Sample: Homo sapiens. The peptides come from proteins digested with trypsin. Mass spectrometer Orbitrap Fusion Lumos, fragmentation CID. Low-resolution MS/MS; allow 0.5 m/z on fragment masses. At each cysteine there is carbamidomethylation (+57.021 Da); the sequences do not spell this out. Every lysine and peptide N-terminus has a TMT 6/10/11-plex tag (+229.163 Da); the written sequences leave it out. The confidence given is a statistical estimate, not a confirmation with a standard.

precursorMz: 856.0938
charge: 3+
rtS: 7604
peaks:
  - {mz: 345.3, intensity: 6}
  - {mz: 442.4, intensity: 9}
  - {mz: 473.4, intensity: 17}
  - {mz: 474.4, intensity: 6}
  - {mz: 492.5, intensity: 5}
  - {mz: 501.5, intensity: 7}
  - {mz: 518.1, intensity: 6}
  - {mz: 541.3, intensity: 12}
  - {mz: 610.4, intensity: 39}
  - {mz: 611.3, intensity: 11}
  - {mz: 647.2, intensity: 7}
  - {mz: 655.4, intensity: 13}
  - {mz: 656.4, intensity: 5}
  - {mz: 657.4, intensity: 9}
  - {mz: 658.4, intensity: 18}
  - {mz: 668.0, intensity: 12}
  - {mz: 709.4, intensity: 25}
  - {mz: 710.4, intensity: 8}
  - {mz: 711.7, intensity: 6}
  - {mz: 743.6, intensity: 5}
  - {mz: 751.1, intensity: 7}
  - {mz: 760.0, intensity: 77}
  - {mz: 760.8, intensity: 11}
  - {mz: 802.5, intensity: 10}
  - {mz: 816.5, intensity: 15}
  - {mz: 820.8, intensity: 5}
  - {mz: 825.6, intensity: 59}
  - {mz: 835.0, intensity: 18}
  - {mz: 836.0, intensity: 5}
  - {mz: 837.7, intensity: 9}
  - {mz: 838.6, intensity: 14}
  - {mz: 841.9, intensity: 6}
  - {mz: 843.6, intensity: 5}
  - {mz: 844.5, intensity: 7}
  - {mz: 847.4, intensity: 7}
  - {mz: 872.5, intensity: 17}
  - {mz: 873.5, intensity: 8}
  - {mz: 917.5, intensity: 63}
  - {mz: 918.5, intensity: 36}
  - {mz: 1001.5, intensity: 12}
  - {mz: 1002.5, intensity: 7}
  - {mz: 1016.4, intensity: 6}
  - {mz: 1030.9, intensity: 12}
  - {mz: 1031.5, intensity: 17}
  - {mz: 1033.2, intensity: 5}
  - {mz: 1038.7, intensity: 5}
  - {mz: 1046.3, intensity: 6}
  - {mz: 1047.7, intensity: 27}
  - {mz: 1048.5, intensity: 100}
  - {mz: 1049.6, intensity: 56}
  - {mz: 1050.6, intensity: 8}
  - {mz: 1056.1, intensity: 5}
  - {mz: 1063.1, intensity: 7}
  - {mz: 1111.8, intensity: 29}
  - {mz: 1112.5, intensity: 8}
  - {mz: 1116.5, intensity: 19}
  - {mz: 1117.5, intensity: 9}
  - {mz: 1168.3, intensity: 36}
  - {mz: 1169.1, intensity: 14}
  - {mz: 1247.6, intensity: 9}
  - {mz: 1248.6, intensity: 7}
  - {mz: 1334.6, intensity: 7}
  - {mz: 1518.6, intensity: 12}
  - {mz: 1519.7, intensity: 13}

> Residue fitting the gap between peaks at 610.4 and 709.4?
The gap amounts to 99.0; the matching residue is valine (V) at residue mass 99.1.

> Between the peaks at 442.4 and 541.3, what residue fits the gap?
The gap is 98.9, which matches valine (V), residue mass 99.1.

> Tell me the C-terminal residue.
The residue is arginine (R).

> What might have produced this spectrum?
{"LVVNFDMPSSMDEYVHQIGR": 0.99}

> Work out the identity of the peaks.
- 345.3: y(3)
- 473.4: y(4)
- 610.4: y(5)
- 709.4: y(6)
- 872.5: y(7)
- 1001.5: y(8)
- 1116.5: y(9)
- 1247.6: y(10)
- 1334.6: y(11)
- 668.0: y(11)++
- 1518.6: y(13)
- 760.0: y(13)++
- 825.6: y(14)++
- 1063.1: y(18)++
- 1112.5: y(19)++
- 442.4: b(2)
- 541.3: b(3)
- 655.4: b(4)
- 802.5: b(5)
- 917.5: b(6)
- 1048.5: b(7)
- 1047.7: b(16)++
- 1111.8: b(17)++
- 1168.3: b(18)++
- 816.5: y(14)-H2O++
- 1031.5: b(7)-NH3
- 474.4: y(4) isotope
- 611.3: y(5) isotope
- 656.4: b(4) isotope
- 710.4: y(6) isotope
- 873.5: y(7) isotope
- 918.5: b(6) isotope
- 1002.5: y(8) isotope
- 1049.6: b(7) isotope
- 1117.5: y(9) isotope
- 1248.6: y(10) isotope
- 1519.7: y(13) isotope